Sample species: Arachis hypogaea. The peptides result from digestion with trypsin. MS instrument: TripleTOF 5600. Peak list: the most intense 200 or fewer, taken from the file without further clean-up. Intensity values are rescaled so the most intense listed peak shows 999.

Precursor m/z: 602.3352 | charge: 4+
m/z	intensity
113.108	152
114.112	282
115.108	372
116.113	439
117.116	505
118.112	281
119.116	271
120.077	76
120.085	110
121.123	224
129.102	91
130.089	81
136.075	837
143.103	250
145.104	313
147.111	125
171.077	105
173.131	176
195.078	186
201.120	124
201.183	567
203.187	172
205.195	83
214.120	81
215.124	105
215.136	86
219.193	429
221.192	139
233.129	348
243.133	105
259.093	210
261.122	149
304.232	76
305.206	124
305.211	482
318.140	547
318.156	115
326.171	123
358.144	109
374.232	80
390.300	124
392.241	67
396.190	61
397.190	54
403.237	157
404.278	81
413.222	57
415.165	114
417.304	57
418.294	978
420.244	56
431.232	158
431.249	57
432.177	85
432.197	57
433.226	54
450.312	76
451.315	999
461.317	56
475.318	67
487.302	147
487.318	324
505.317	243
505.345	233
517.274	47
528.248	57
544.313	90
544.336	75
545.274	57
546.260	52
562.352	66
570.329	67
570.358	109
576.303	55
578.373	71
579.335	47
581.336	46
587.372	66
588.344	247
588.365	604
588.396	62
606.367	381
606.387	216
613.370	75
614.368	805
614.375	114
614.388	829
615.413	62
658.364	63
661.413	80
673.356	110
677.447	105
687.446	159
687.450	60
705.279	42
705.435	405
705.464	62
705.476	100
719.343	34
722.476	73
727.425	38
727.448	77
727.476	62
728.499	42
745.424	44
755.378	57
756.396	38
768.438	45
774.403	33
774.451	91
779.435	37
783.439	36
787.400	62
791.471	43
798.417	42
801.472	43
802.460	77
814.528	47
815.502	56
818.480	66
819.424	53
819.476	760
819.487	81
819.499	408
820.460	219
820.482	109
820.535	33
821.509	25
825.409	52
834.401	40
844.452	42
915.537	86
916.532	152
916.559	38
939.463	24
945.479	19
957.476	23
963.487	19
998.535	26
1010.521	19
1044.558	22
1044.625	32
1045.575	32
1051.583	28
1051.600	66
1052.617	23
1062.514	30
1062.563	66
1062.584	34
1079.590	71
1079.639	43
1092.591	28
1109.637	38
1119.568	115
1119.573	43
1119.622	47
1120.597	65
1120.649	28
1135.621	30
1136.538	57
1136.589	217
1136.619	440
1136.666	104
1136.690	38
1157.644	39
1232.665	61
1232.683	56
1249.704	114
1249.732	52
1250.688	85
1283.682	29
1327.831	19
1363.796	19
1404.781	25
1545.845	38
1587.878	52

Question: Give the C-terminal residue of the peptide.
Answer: Lysine [K].

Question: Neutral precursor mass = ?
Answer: 2405.312 Da = 4 × (m/z − 1.00728).

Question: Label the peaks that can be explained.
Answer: 451.315 [y1], 614.375 [y2], 727.476 [y3], 915.537 [y5], 1044.558 [y6], 1157.644 [y7], 579.335 [y7(2+)], 1587.878 [y11], 418.294 [b1], 505.317 [b2], 606.367 [b3], 705.435 [b4], 819.487 [b5], 916.532 [b6], 1079.590 [b7], 1136.619 [b8], 1249.704 [b9], 570.329 [y7-H2O(2+)], 487.318 [b2-H2O], 588.365 [b3-H2O], 687.446 [b4-H2O], 801.472 [b5-H2O], 802.460 [b5-NH3], 1062.563 [b7-NH3], 1119.568 [b8-NH3], 1232.665 [b9-NH3], 390.300 [a1], 578.373 [a3], 677.447 [a4], 1051.600 [a7], 318.140 [PYG internal], 431.232 [PYGI internal], 432.177 [NPYG internal], 544.313 [PYGIL internal], 673.356 [PYGILE internal], 136.075 [immonium Y], 305.211 [tag ion], 113.108 [reporter ion], 114.112 [reporter ion], 115.108 [reporter ion], 116.113 [reporter ion], 117.116 [reporter ion], 118.112 [reporter ion], 119.116 [reporter ion], 121.123 [reporter ion], 1052.617 [a7 13C], 1250.688 [b9 13C]

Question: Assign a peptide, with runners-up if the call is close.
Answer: (itraq8)-ISTVNPYGILETSIYK(itraq8) [almost certain]

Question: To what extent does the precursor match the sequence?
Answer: The theoretical value, m/z 602.3490, yields a relative error of -22.8 ppm.

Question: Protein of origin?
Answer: Basic 7S globulin (Ahy_B09g097769, A0A444XQ96), residues 298 to 313 (not unique: other genes encoding it, 1).

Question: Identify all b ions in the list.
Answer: b1, b2, b3, b4, b5, b6, b7, b8 and b9.

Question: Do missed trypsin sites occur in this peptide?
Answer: No missed cleavages.